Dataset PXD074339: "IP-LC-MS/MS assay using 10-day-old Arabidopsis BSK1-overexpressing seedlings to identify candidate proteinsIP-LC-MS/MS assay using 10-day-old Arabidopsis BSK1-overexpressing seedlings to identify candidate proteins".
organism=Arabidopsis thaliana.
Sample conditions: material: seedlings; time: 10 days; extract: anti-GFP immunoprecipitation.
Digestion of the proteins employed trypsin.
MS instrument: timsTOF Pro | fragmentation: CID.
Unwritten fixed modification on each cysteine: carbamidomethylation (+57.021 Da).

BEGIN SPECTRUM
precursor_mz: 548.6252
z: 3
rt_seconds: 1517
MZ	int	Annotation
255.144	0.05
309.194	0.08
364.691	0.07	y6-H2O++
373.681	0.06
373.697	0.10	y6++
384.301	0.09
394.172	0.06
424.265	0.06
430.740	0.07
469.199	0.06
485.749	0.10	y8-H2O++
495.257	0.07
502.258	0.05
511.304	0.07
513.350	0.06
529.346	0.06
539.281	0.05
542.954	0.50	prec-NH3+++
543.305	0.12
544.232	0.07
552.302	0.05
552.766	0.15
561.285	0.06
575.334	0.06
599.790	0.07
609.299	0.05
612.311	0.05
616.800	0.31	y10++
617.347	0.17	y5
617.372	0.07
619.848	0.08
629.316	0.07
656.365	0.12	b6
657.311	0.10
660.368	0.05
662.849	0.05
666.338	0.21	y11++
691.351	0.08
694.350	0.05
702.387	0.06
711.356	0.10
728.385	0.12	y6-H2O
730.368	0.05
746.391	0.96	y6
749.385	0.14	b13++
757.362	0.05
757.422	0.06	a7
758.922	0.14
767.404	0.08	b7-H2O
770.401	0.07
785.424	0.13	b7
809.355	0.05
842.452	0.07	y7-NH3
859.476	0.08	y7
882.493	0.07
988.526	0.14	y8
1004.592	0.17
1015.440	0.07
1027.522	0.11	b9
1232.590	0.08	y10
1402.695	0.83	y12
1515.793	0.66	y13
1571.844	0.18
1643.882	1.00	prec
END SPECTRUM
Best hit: KLAVEDEIENERAK [99%]
Mods: none
Formula: C69H118N20O26
Intensity explained: 66%
Backbone bonds with an ion: 9 of 13
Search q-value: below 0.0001
Measured neutral mass: 1642.854 Da
Order not fixed by the main ion series: E5-D6, N10-A13